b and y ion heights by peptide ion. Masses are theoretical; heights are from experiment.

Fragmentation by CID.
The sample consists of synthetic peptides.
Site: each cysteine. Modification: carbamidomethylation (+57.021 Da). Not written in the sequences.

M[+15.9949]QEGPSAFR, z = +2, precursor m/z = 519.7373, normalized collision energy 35
175.12 4 y_1
276.10 33 b_2
289.16 1 y_5 2+
317.67 1 y_6 2+
322.19 21 y_2
382.19 1 y_7 2+
393.22 12 y_3
405.14 42 b_3
446.22 2 y_8 2+
462.17 13 b_4
480.26 4 y_4
559.22 1 b_5
577.31 31 y_5
634.33 100 y_6
646.25 3 b_6
717.29 7 b_7
763.37 80 y_7
864.36 4 b_8
891.43 4 y_8

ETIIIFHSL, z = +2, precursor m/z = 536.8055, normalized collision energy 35
219.13 3 y_2
231.10 2 b_2
252.13 1 y_4 2+
344.18 5 b_3
356.19 8 y_3
365.22 2 y_6 2+
421.76 4 y_7 2+
427.74 1 b_7 2+
457.27 10 b_4
471.26 4 b_8 2+
472.28 3 y_8 2+
503.26 65 y_4
570.35 6 b_5
616.35 100 y_5
717.42 1 b_6
729.43 23 y_6
842.51 8 y_7
854.48 3 b_7
941.51 2 b_8
943.56 1 y_8

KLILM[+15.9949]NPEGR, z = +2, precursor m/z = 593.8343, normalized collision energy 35
175.12 3 y_1
232.14 38 y_2
242.19 11 b_2
308.20 1 b_5 2+
355.27 24 b_3
360.16 1 y_6 2+
361.18 3 y_3
365.22 1 b_6 2+
413.75 1 b_7 2+
416.70 8 y_7 2+
458.24 42 y_4
468.35 26 b_4
473.24 6 y_8 2+
478.27 1 b_8 2+
529.79 16 y_9 2+
572.28 54 y_5
615.39 8 b_5
719.31 60 y_6
729.43 12 b_6
826.49 2 b_7
832.40 100 y_7
945.48 98 y_8
955.53 44 b_8
1012.55 5 b_9
1058.57 54 y_9

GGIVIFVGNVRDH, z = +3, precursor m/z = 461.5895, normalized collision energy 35
136.06 1 y_2 2+
156.08 1 y_1
214.11 1 y_3 2+
228.13 11 b_3
263.64 1 y_4 2+
271.10 1 y_2
320.66 2 y_5 2+
327.20 14 b_4
349.17 7 y_6 2+
398.71 4 y_7 2+
427.20 1 y_3
440.29 9 b_5
472.24 37 y_8 2+
526.27 1 y_4
528.78 100 y_9 2+
556.83 1 b_11 2+
578.32 61 y_10 2+
587.36 2 b_6
614.35 1 b_12 2+
634.86 2 y_11 2+
640.32 1 y_5
663.37 1 y_12 2+
686.42 2 b_7
697.34 1 y_6
743.45 1 b_8
796.41 1 y_7
857.49 1 b_9
943.47 1 y_8
956.56 1 b_10
1112.66 1 b_11

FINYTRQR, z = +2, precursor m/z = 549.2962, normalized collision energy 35
175.12 36 y_1
261.16 53 b_2
280.67 3 y_4 2+
303.18 35 y_2
362.20 36 y_5 2+
375.20 56 b_3
398.21 6 b_6 2+
419.22 100 y_6 2+
459.28 16 y_3
462.24 3 b_7 2+
475.76 52 y_7 2+
538.27 12 b_4
560.33 23 y_4
639.31 6 b_5
723.39 22 y_5
795.41 75 b_6
837.43 52 y_6
923.47 89 b_7
950.52 2 y_7

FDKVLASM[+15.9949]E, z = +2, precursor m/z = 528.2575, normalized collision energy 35
148.06 1 y_1
263.10 9 b_2
295.10 22 y_2
302.18 1 b_5 2+
337.70 1 b_6 2+
381.21 1 b_7 2+
382.13 61 y_3
391.20 11 b_3
397.21 1 y_7 2+
453.16 82 y_4
454.72 11 y_8 2+
454.73 11 b_8 2+
490.27 20 b_4
566.25 23 y_5
603.35 100 b_5
665.32 20 y_6
674.39 75 b_6
761.42 20 b_7
793.41 24 y_7
908.44 23 y_8
908.45 23 b_8

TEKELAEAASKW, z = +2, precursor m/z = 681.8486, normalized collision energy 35
205.10 4 y_1
231.10 5 b_2
333.19 13 y_2
346.17 1 y_6 2+
359.19 9 b_3
401.20 1 b_7 2+
420.22 19 y_3
436.72 1 b_8 2+
438.23 1 y_8 2+
472.24 3 b_9 2+
488.24 29 b_4
491.26 17 y_4
502.76 1 y_9 2+
515.76 2 b_10 2+
562.30 39 y_5
566.80 100 y_10 2+
579.80 26 b_11 2+
601.32 28 b_5
631.32 6 y_11 2+
672.36 35 b_6
691.34 14 y_6
762.38 46 y_7
801.40 30 b_7
872.44 21 b_8
875.46 43 y_8
943.47 43 b_9
1004.50 44 y_9
1030.51 52 b_10
1132.60 15 y_10
1158.60 22 b_11
1261.64 1 y_11

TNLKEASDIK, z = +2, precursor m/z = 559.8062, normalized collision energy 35
216.10 14 b_2
260.20 60 y_2
267.15 1 y_5 2+
293.66 1 b_5 2+
329.18 8 b_3
331.67 1 y_6 2+
375.22 2 y_3
395.72 1 y_7 2+
430.21 1 b_8 2+
452.26 5 y_8 2+
457.28 2 b_4
462.26 4 y_4
486.75 1 b_9 2+
509.28 4 y_9 2+
533.29 12 y_5
586.32 7 b_5
657.36 3 b_6
662.34 24 y_6
744.39 2 b_7
790.43 20 y_7
859.42 100 b_8
903.51 15 y_8
972.50 11 b_9
1017.56 1 y_9

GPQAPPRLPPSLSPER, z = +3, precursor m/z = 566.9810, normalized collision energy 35
175.12 1 y_1
201.11 1 y_3 2+
283.14 4 b_3
301.17 1 y_5 2+
304.16 1 y_2
352.70 1 b_7 2+
354.18 17 b_4
393.21 1 y_7 2+
401.21 2 y_3
409.24 2 b_8 2+
441.74 11 y_8 2+
451.23 1 b_5
457.76 7 b_9 2+
488.25 3 y_4
498.28 1 y_9 2+
506.29 7 b_10 2+
548.28 11 b_6
576.33 1 y_10 2+
601.33 1 y_5
606.35 2 b_12 2+
624.86 3 y_11 2+
649.86 2 b_13 2+
673.38 100 y_12 2+
688.36 2 y_6
698.39 1 b_14 2+
704.38 1 b_7
708.90 39 y_13 2+
762.91 1 b_15 2+
772.93 11 y_14 2+
785.42 4 y_7
817.47 4 b_8
821.46 1 y_15 2+
882.47 1 y_8
914.52 1 b_9
995.55 1 y_9
1011.57 1 b_10
1211.69 1 b_12
1298.72 1 b_13

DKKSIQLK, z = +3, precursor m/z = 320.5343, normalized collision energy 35
147.11 60 y_1
186.62 17 b_3 2+
194.63 12 y_3 2+
230.13 10 b_4 2+
244.13 23 b_2
251.17 18 y_4 2+
260.20 78 y_2
286.67 34 b_5 2+
294.69 34 y_5 2+
350.70 92 b_6 2+
358.74 87 y_6 2+
372.22 80 b_3
388.26 100 y_3
407.25 93 b_7 2+
422.78 88 y_7 2+
459.26 8 b_4
501.34 25 y_4
572.34 7 b_5
588.37 26 y_5
700.40 1 b_6
716.47 1 y_6
813.48 1 b_7

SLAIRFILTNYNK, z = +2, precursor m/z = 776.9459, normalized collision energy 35
261.16 16 y_2
272.16 10 b_3
385.24 11 b_4
401.25 8 b_7 2+
424.22 11 y_3
433.24 5 y_7 2+
508.32 5 b_9 2+
538.26 29 y_4
541.35 25 b_5
565.34 6 b_10 2+
639.31 59 y_5
641.37 34 y_10 2+
646.87 5 b_11 2+
676.89 24 y_11 2+
688.41 20 b_6
703.89 22 b_12 2+
733.43 100 y_12 2+
752.39 55 y_6
801.50 77 b_7
865.48 3 y_7
914.58 78 b_8
1012.55 23 y_8
1015.63 52 b_9
1129.67 58 b_10
1168.65 7 y_9
1281.73 1 y_10
1292.74 45 b_11
1352.77 1 y_11
1406.78 34 b_12

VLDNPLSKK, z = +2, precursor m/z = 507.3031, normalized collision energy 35
147.11 2 y_1
213.16 21 b_2
238.17 1 y_4 2+
275.21 3 y_2
286.69 1 y_5 2+
328.19 17 b_3
343.71 14 y_6 2+
362.24 7 y_3
401.23 26 y_7 2+
434.25 1 b_8 2+
442.23 7 b_4
457.77 56 y_8 2+
475.32 9 y_4
539.28 2 b_5
572.38 24 y_5
652.37 3 b_6
686.42 40 y_6
739.40 3 b_7
801.45 100 y_7
867.49 6 b_8
914.53 7 y_8

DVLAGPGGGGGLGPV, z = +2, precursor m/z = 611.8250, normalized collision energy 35
215.10 25 b_2
215.14 25 y_2
272.16 17 y_3
328.19 30 b_3
385.24 6 y_4
399.22 40 b_4
442.27 6 y_5
456.25 16 b_5
499.29 11 y_6
553.30 53 b_6
556.31 14 y_7
613.33 1 y_8
667.34 12 b_8
670.35 3 y_9
724.36 7 b_9
767.40 27 y_10
781.38 6 b_10
824.43 100 y_11
838.41 7 b_11
895.46 40 y_12
951.49 36 b_12
1008.51 33 b_13
1008.55 33 y_13
1105.56 3 b_14
1107.62 1 y_14

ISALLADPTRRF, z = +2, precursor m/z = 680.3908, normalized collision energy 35
201.12 1 b_2
272.16 21 b_3
322.19 19 y_2
385.24 37 b_4
396.21 6 y_6 2+
431.73 2 y_7 2+
478.29 4 y_3
488.27 12 y_8 2+
498.33 20 b_5
519.80 5 b_10 2+
544.81 10 y_9 2+
569.37 16 b_6
579.34 13 y_4
580.33 16 y_10 2+
597.85 100 b_11 2+
623.85 14 y_11 2+
684.39 8 b_7
791.42 9 y_6
862.45 7 y_7
882.49 1 b_9
975.54 5 y_8
1038.59 12 b_10
1088.62 1 y_9
1194.70 7 b_11